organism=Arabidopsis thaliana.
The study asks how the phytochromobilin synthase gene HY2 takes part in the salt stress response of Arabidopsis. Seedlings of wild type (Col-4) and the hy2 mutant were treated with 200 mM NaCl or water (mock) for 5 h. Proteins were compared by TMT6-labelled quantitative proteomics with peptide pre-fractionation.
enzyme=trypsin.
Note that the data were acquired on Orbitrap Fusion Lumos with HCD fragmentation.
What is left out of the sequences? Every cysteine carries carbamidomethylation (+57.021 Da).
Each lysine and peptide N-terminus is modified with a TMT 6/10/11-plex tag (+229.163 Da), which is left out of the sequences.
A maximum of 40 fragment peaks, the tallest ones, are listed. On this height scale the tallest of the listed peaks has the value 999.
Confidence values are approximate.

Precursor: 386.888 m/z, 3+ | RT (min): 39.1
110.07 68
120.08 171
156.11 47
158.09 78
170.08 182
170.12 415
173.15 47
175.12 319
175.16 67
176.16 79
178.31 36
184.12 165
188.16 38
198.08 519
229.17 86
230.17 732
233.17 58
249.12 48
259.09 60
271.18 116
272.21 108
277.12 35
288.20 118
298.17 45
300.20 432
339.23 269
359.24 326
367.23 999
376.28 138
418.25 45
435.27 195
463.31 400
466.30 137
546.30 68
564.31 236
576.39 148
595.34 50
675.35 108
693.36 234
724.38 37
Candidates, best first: {"HVEEFLR": "99%"}
Molecular formula: C50[13C]4H84N13[15N]O14 | Intensity explained: 58% | Measured neutral mass: 1157.642 Da | Residues the ladder does not order: none
Annotated peaks: 110.07 -> imm H, 120.08 -> imm F, 158.09 -> y1-NH3, 175.12 -> y1, 184.12 -> b1^2, 230.17 -> intact tag, 249.12 -> int(EF-CO), 259.09 -> int(EE), 271.18 -> y2-NH3, 277.12 -> int(EF), 288.20 -> y2, 298.17 -> b3^2, 339.23 -> a1, 367.23 -> b1, 418.25 -> y3-NH3, 435.27 -> y3, 466.30 -> b2, 546.30 -> y4-H2O, 564.31 -> y4, 595.34 -> b3, 675.35 -> y5-H2O, 693.36 -> y5, 724.38 -> b4